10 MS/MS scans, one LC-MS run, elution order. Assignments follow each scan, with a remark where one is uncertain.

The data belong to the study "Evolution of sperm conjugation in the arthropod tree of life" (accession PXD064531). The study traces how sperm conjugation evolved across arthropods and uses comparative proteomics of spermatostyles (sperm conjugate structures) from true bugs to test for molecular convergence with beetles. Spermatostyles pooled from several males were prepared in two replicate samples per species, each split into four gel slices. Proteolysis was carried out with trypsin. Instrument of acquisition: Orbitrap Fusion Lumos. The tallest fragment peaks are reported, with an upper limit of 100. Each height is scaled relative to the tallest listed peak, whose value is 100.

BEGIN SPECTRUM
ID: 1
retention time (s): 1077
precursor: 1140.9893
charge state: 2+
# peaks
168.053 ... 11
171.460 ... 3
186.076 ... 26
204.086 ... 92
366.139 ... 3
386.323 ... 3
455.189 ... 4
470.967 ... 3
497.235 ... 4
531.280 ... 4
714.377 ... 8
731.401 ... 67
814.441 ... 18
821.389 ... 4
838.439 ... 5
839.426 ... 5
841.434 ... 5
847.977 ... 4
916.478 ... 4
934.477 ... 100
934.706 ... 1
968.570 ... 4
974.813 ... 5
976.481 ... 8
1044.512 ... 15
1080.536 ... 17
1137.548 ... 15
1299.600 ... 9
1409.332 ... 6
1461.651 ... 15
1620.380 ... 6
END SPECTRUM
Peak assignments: none
Sequences that fit: not identified

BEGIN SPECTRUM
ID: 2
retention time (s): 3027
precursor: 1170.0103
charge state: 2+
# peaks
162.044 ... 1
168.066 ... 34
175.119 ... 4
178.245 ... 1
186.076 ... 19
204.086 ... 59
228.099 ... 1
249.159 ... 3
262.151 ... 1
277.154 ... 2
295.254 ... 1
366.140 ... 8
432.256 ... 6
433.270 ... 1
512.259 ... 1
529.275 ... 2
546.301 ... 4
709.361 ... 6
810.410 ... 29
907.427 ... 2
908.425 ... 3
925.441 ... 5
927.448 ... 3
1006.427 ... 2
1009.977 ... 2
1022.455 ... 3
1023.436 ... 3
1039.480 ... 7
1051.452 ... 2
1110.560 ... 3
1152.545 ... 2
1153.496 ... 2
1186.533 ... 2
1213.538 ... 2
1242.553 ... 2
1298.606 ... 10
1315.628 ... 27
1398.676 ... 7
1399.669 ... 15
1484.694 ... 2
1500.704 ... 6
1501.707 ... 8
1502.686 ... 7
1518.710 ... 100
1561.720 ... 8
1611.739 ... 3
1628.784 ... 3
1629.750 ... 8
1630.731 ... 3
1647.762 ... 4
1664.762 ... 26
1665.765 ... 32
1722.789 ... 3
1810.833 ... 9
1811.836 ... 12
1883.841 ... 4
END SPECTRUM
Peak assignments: none
Sequences that fit: not identified

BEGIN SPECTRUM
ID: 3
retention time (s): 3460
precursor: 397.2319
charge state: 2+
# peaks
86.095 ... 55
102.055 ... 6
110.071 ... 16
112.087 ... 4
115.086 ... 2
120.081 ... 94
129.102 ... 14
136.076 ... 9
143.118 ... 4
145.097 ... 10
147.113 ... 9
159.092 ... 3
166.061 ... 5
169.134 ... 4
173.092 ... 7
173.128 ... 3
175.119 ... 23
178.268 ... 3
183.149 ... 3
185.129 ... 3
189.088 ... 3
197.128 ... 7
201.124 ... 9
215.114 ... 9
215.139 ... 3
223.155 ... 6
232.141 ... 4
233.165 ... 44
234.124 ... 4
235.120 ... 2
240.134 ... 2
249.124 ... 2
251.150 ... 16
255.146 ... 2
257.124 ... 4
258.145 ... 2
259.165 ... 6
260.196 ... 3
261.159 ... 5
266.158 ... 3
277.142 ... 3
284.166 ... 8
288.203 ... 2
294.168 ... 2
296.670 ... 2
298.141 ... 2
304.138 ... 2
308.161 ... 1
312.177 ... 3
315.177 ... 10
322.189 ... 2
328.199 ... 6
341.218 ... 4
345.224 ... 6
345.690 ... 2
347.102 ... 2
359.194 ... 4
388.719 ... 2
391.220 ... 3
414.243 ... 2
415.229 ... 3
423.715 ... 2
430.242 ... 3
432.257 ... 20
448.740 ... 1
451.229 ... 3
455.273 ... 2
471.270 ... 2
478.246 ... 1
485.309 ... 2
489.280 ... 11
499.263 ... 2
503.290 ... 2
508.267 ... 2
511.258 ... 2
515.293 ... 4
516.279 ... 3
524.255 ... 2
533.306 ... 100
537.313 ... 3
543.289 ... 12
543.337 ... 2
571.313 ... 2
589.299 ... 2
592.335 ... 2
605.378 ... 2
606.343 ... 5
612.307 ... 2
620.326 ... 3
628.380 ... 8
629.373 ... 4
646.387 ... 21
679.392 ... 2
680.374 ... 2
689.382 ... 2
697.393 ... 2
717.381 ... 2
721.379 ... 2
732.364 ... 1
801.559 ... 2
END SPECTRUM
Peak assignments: 175.119 is y1, 232.141 is y2, 345.224 is y3, 432.257 is y4, 533.306 is y5, 646.387 is y6, 261.159 is b2, 215.114 is y2-NH3, 328.199 is y3-NH3, 414.243 is y4-H2O, 415.229 is y4-NH3, 515.293 is y5-H2O, 516.279 is y5-NH3, 628.380 is y6-H2O, 233.165 is a2, 388.719 is parent-NH3 2+, 173.128 is internal-SL-CO, 189.088 is internal-TS, 197.128 is internal-LT-H2O, 201.124 is internal-SL, 215.139 is internal-LT, 240.134 is internal-SLG-H2O, 258.145 is internal-SLG, 359.194 is internal-TSLG, 86.095 is imm L/I, 112.087 is imm R-NH3, 120.081 is imm F
Sequences that fit:
1) FLTSLGR (95%)
Theoretical neutral mass: 792.4494 Da | Mass error: -0.2 ppm | Order taken from the database: none

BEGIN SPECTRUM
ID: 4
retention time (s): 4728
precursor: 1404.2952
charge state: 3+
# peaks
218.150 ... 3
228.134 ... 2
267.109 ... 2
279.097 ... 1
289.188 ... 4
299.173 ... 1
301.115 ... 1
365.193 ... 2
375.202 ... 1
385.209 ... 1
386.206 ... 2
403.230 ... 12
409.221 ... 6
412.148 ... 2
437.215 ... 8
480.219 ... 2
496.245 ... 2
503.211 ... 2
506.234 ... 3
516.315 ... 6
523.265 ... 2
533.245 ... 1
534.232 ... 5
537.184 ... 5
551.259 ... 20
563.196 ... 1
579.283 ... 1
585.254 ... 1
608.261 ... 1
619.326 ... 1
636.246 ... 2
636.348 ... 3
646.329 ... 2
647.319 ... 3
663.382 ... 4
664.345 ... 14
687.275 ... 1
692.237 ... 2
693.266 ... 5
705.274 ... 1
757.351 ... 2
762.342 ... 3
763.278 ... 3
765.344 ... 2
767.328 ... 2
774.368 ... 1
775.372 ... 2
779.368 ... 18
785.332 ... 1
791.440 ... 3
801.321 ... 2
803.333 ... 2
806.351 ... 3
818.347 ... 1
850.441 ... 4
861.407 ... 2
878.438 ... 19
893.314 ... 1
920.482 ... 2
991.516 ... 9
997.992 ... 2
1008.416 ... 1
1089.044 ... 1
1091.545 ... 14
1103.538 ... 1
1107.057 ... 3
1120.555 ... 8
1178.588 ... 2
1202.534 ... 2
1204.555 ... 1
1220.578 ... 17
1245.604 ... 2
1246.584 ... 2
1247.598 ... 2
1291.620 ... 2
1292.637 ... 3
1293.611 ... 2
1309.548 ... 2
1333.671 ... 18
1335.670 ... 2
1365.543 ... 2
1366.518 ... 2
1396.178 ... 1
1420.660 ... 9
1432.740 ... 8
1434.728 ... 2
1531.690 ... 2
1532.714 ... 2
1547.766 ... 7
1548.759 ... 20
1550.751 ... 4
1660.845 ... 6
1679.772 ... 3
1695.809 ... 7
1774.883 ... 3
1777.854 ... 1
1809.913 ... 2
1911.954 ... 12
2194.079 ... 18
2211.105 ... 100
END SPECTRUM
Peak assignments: none
Sequences that fit: unknown

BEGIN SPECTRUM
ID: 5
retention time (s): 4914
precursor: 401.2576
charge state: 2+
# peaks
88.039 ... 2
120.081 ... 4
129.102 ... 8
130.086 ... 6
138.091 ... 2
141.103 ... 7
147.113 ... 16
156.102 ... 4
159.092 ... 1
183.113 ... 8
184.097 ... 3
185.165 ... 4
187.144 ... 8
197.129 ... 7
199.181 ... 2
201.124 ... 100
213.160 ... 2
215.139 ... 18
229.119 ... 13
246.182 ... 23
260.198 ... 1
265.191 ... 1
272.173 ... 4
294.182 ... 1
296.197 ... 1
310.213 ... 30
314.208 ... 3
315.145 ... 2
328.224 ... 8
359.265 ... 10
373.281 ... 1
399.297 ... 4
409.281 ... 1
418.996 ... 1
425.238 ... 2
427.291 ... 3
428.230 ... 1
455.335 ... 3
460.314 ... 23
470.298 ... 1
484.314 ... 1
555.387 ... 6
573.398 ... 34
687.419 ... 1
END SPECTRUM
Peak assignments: 147.113 is y1, 246.182 is y2, 359.265 is y3, 460.314 is y4, 573.398 is y5, 229.119 is b2, 129.102 is y1-H2O, 130.086 is y1-NH3, 555.387 is y5-H2O, 425.238 is b4-H2O, 88.039 is a1, 201.124 is a2, 314.208 is a3, 185.165 is internal-LV-CO, 187.144 is internal-LT-CO, 197.129 is internal-LT-H2O, 213.160 is internal-LV, 215.139 is internal-LT, 310.213 is internal-LLT-H2O, 328.224 is internal-LLT, 427.291 is internal-LTLV
Sequences that fit:
1) DLLTLVK (85%)
2) DIITIVK (5%)
Theoretical neutral mass: 800.5008 Da | Mass error: -0.1 ppm | Order taken from the database: D1-L2

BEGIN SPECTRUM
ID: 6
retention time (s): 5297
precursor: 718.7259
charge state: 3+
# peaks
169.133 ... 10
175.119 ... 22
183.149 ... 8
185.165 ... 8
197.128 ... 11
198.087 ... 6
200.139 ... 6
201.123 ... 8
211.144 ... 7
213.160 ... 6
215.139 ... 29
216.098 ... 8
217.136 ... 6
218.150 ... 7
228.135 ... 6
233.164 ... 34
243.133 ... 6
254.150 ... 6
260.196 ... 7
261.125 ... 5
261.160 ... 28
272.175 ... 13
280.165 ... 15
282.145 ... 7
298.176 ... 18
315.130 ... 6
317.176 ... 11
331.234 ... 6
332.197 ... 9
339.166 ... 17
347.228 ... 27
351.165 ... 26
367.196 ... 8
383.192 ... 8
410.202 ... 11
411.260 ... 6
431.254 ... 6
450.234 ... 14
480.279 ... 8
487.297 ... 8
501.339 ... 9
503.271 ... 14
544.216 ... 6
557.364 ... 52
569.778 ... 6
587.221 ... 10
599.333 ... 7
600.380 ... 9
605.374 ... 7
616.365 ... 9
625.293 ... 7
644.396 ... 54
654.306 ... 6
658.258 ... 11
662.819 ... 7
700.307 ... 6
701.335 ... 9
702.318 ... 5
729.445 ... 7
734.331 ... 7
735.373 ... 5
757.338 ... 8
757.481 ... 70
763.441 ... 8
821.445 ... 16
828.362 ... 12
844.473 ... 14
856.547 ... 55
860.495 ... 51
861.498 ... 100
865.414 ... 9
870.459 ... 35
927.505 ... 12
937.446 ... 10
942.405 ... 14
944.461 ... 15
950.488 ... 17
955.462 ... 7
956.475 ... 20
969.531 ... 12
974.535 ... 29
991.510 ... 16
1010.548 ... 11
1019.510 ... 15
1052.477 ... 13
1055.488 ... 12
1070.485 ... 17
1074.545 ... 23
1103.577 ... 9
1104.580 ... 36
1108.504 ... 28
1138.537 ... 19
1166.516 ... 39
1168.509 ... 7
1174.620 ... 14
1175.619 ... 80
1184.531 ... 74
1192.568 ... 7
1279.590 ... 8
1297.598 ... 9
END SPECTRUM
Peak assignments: none
Sequences that fit: unidentified
Seems to contain ions of: FLAENPYLQALR/2 at m/z 717.89, with 175.119 is y1, 261.160 is b2, 332.197 is b3, 487.297 is y4, 600.380 is y5, 763.441 is y6, 860.495 is y7, 1103.577 is y9, 1174.620 is y10

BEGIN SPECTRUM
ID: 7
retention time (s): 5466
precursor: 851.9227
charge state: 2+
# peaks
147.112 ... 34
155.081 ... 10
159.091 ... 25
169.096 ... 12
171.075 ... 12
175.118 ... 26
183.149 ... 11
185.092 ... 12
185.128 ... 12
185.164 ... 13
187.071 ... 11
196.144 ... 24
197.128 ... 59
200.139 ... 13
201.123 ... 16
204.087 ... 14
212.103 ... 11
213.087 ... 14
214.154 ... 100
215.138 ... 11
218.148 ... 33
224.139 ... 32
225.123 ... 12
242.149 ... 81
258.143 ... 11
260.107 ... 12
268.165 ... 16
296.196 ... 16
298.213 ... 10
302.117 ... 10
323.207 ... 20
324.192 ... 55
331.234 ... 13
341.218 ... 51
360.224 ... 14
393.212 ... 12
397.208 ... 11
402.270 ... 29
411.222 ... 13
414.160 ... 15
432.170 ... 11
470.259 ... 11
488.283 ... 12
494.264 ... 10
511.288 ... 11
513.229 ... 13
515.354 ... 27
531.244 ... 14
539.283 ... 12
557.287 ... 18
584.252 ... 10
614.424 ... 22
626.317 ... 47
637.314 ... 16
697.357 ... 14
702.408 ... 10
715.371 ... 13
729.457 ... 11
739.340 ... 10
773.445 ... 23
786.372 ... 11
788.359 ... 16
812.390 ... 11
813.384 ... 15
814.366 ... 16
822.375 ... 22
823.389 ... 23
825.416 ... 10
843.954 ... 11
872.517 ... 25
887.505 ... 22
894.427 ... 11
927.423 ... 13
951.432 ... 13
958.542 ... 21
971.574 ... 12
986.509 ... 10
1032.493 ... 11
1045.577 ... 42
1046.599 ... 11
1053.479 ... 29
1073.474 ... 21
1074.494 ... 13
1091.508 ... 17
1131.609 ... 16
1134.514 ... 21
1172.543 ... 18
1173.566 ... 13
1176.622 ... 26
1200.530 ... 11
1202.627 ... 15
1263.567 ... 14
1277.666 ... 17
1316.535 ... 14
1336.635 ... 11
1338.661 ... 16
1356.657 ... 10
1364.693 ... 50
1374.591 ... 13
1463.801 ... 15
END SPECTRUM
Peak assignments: none
Sequences that fit: none found

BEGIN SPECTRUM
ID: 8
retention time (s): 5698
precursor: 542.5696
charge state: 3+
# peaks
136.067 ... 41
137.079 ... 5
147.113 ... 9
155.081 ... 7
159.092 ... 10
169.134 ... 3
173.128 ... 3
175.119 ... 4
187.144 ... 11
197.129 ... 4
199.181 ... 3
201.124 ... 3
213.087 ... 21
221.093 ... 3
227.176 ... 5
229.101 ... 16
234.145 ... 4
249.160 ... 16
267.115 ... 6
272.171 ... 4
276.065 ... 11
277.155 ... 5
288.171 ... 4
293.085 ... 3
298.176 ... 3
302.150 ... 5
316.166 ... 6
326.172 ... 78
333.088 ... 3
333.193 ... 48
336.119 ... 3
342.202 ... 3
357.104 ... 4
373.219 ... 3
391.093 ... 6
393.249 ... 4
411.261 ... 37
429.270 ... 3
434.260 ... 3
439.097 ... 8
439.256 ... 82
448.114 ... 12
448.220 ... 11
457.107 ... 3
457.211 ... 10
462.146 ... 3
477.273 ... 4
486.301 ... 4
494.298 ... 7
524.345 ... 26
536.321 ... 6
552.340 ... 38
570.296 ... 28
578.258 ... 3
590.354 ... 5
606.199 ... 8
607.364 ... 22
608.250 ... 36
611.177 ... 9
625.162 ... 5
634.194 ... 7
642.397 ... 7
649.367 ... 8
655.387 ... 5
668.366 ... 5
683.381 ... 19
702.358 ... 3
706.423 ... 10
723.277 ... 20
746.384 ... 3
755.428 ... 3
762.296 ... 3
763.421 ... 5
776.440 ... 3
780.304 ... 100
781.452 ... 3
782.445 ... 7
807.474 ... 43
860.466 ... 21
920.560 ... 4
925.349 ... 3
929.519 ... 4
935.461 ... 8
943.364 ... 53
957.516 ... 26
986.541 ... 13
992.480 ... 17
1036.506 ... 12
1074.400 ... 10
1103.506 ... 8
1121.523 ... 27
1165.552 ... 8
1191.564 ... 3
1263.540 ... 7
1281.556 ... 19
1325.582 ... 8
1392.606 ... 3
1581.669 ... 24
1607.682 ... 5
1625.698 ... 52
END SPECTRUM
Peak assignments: none
Sequences that fit: no peptide assigned
Seems to contain ions of: IPDLIMYGDC(cam)DWK/3 at m/z 542.58, with 147.113 is y1, 326.172 is b3, 333.193 is y2, 439.256 is b4, 448.220 is y3, 552.340 is b5, 608.250 is y4, 683.381 is b6, 723.277 is y5, 780.304 is y6, 943.364 is y7, 1074.400 is y8

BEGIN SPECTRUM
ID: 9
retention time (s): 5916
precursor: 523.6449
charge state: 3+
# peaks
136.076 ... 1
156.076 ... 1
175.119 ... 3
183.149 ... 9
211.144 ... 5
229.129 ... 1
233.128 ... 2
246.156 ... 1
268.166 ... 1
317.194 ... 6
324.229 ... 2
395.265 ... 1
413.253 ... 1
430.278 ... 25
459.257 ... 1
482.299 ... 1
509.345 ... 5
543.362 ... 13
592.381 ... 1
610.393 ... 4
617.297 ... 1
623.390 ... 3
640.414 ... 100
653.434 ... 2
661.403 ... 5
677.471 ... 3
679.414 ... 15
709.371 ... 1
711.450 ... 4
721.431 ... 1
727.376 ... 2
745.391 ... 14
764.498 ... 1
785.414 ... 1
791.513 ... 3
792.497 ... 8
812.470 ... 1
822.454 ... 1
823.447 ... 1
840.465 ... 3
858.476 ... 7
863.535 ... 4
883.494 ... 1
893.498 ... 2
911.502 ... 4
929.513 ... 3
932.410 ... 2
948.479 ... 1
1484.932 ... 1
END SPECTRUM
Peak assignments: none
Sequences that fit: no peptide assigned

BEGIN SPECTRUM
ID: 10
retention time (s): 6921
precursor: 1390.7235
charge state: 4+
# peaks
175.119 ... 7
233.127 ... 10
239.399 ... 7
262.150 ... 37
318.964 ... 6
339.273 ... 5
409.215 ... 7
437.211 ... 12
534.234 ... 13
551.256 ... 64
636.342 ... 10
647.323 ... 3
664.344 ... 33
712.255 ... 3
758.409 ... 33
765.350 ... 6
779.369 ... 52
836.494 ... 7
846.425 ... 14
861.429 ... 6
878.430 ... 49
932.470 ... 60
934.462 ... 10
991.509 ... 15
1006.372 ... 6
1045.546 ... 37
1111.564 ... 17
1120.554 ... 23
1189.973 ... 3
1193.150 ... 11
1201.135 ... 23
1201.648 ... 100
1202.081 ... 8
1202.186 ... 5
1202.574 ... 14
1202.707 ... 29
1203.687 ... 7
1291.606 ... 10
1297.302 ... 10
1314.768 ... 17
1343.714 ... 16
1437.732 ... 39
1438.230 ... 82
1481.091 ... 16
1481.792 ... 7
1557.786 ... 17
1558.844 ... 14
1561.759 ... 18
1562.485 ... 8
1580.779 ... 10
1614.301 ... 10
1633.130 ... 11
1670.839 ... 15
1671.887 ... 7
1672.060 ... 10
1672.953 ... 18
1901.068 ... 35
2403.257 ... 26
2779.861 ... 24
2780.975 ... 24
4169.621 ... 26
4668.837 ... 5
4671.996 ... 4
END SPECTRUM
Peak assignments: none
Sequences that fit: unknown